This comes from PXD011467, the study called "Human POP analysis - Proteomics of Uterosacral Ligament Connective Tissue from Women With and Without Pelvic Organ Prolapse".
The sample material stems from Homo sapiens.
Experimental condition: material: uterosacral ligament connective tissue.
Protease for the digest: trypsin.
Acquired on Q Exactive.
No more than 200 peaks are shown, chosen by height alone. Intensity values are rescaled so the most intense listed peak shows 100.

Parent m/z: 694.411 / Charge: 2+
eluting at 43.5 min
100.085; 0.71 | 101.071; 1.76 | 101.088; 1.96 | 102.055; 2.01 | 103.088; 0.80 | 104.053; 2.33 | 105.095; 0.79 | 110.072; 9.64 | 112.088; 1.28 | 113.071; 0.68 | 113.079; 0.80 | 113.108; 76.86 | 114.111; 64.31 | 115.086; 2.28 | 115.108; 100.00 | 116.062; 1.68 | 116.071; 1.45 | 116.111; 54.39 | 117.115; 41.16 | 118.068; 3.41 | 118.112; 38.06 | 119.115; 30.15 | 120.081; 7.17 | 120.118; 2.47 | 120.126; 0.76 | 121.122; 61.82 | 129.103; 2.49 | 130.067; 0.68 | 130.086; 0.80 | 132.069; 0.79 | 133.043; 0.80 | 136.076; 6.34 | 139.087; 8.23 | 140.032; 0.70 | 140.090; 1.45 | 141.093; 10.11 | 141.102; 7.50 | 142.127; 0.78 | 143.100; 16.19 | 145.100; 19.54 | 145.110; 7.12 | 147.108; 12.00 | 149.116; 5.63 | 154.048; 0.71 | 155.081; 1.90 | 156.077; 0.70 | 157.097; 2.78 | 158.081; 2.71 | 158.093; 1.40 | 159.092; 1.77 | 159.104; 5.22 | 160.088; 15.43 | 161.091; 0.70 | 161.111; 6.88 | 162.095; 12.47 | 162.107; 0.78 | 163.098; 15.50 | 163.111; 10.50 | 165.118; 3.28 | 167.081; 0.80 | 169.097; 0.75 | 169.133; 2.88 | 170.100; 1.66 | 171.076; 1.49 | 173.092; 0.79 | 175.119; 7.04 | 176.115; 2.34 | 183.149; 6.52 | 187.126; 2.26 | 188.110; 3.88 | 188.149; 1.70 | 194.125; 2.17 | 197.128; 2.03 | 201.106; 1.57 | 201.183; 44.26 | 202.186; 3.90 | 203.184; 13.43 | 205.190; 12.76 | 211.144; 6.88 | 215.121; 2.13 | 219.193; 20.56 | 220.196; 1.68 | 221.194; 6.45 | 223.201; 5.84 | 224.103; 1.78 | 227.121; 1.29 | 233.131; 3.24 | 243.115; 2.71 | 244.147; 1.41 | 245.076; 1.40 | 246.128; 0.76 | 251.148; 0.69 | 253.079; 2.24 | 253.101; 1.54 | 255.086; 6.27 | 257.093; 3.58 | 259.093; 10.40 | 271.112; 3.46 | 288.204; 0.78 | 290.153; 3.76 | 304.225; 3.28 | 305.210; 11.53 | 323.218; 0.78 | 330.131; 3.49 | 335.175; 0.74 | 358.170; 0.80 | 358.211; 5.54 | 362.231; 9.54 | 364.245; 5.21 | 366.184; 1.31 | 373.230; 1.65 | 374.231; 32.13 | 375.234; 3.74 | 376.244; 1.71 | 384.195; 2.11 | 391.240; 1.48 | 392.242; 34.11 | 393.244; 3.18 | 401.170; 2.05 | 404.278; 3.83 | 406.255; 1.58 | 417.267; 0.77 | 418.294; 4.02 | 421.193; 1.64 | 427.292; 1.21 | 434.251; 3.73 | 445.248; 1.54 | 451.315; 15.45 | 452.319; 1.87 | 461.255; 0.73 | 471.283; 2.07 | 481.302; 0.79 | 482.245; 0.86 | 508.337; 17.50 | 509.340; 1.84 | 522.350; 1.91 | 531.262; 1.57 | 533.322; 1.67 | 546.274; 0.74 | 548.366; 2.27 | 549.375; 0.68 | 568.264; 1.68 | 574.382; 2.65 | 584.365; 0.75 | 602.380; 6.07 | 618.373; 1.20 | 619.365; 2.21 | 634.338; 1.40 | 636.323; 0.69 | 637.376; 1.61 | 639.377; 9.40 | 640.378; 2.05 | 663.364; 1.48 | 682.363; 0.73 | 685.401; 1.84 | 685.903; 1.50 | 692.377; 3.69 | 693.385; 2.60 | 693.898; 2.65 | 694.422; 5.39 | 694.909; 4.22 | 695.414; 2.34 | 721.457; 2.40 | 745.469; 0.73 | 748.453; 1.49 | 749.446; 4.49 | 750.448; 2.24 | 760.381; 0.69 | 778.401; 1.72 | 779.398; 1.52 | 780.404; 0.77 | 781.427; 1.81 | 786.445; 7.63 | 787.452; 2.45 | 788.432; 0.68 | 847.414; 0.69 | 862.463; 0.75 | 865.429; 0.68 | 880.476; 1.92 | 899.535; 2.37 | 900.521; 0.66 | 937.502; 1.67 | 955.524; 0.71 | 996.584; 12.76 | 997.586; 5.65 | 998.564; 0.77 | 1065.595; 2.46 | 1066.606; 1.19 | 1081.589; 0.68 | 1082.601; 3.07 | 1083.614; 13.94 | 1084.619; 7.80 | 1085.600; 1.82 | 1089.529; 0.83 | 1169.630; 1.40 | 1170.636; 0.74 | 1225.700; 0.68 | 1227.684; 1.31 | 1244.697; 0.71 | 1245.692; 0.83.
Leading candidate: (+304.21)-SPLFMGK(+304.21)
How sure: 99%
Chemical formula: C50[13C]14H106N14[15N]2O15S; Monoisotopic mass: 1386.8155 Da; Matched intensity: 52%; Bond coverage: 6 of 6; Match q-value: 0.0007; Taxon: Homo sapiens; Precursor neutral mass: 1386.807 Da
Peaks accounted for: {"115.108": "reporter ion", "113.108": "reporter ion", "114.111": "reporter ion", "121.122": "reporter ion", "116.111": "reporter ion", "117.115": "reporter ion", "118.112": "reporter ion", "392.242": "b1", "119.115": "reporter ion", "508.337": "y2", "451.315": "y1", "996.584": "y6", "305.210": "intact tag", "639.377": "y3", "786.445": "y4", "602.380": "b3", "997.586": "y6 iso1", "358.211": "internal-PLF", "364.245": "a1", "749.446": "b4", "393.244": "b1 iso1", "574.382": "a3", "120.118": "reporter ion", "787.452": "y4 iso1", "721.457": "a4", "899.535": "y5", "104.053": "imm(M)", "750.448": "b4 iso1", "471.283": "b2-18", "640.378": "y3 iso1", "880.476": "b5", "452.319": "y1 iso1", "509.340": "y2 iso1", "685.401": "p-18^2+", "937.502": "b6", "685.903": "p-18^2+ iso1", "584.365": "b3-18", "546.274": "internal-PLFMG"}